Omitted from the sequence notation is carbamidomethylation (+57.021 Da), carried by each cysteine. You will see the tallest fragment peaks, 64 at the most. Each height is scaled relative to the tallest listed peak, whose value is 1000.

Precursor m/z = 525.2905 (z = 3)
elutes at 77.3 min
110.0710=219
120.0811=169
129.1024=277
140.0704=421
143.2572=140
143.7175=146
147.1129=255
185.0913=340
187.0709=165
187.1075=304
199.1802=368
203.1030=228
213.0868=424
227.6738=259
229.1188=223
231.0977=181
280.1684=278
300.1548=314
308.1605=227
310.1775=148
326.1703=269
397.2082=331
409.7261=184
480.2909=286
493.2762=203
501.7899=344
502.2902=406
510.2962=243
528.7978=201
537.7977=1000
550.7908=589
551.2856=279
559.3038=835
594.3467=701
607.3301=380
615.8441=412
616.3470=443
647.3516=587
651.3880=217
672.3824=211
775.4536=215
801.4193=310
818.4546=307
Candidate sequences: {"ETLLDAIK[Carbamyl]HISYK": 0.90}
Modified residues: carbamylation on K8 | Molecular formula: C71H116N18O22 | Precursor mass error: -0.9 ppm | Matched intensity: 60% | Neutral mass: 1572.850 Da
Peak assignments: 110.07 immonium H; 129.10 y1-H2O; 147.11 y1; 187.07 internal DA; 203.10 a2; 213.09 b2-H2O; 229.12 internal LD; 231.10 b2; 300.15 internal LDA; 310.18 y2; 326.17 b3-H2O; 397.21 y3; 409.73 y6++; 493.28 y8-NH3++; 501.79 y8++; 502.29 y8++ M+1; 510.30 y4; 550.79 y9-NH3++; 559.30 y9++; 607.33 y10-NH3++; 615.84 y10++; 616.35 y10++ M+1; 647.35 y5; 672.38 y11++; 801.42 y6-NH3; 818.45 y6

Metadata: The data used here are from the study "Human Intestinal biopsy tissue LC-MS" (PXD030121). The sample material stems from Homo sapiens. Experimental condition: material: colon biopsy tissue; clinical group: severe ulcerative colitis; treatment: none (no infliximab history). Digest: trypsin. Peptides were fragmented with HCD and the spectra were recorded on Orbitrap Exploris 480.